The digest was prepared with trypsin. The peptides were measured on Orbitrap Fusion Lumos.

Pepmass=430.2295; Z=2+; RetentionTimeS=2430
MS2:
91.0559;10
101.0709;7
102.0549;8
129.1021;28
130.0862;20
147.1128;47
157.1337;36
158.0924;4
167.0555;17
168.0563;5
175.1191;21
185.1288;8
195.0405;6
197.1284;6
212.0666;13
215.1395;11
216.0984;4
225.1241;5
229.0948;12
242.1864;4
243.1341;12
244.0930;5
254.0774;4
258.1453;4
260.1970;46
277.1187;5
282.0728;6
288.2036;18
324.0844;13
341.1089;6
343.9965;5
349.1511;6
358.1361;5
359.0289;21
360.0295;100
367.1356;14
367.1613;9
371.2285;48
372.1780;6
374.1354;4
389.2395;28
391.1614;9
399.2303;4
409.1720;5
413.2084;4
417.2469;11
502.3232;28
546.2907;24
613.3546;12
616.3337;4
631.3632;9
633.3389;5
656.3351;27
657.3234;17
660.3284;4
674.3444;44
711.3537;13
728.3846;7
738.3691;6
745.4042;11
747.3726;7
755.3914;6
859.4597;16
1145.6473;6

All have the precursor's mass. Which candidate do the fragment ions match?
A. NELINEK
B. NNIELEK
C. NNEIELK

NNEIELK (C).

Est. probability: 0.99
Fragment ions: 102.0549 -> E immonium | 129.1021 -> y(1)-H2O | 130.0862 -> y(1)-NH3 | 147.1128 -> y(1) | 212.0666 -> b(2)-NH3 | 229.0948 -> b(2) | 242.1864 -> y(2)-H2O | 260.1970 -> y(2) | 341.1089 -> b(3)-NH3 | 358.1361 -> b(3) | 371.2285 -> y(3)-H2O | 372.1780 -> EIE internal | 389.2395 -> y(3) | 502.3232 -> y(4) | 613.3546 -> y(5)-H2O | 631.3632 -> y(5) | 728.3846 -> y(6)-NH3 | 745.4042 -> y(6)